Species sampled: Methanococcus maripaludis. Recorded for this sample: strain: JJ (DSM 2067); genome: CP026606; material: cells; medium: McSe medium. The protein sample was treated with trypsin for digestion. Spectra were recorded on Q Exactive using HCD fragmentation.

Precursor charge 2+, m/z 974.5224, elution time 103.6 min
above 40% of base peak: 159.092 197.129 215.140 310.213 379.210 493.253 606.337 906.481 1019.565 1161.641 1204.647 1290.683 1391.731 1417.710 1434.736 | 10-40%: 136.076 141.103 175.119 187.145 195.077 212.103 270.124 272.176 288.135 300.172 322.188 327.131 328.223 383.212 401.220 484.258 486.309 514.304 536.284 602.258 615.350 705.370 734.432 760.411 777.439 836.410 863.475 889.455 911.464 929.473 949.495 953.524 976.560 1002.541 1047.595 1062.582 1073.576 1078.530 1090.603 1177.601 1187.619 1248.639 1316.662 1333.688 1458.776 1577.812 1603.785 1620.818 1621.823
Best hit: LTLWTENAIEK[Carbamyl]INGRF, fairly confident
Modified residues: carbamylation on K11
Precursor mass error: +4.5 ppm
Share of listed intensity explained: 66%
Species: Methanococcus maripaludis
Assignments:
  159.092 imm W
  187.145 a2
  197.129 b2-H2O
  215.140 b2
  270.124 int. WT-H2O
  272.176 int. LW-CO
  288.135 int. WT
  300.172 int. LW
  310.213 b3-H2O
  322.188 y2
  328.223 b3
  379.210 y3
  401.220 int. TLW
  486.309 a4
  493.253 y4
  514.304 b4
  606.337 y5
  615.350 b5
  760.411 y6-NH3
  777.439 y6
  889.455 y7-NH3
  906.481 y7
  911.464 b8-H2O
  929.473 b8
  1002.541 y8-NH3
  1019.565 y8
  1073.576 y9-NH3
  1090.603 y9
  1187.619 y10-NH3
  1204.647 y10
  1316.662 y11-NH3
  1333.688 y11
  1417.710 y12-NH3
  1434.736 y12
  1603.785 y13-NH3
  1620.818 y13
  1621.823 y13 iso1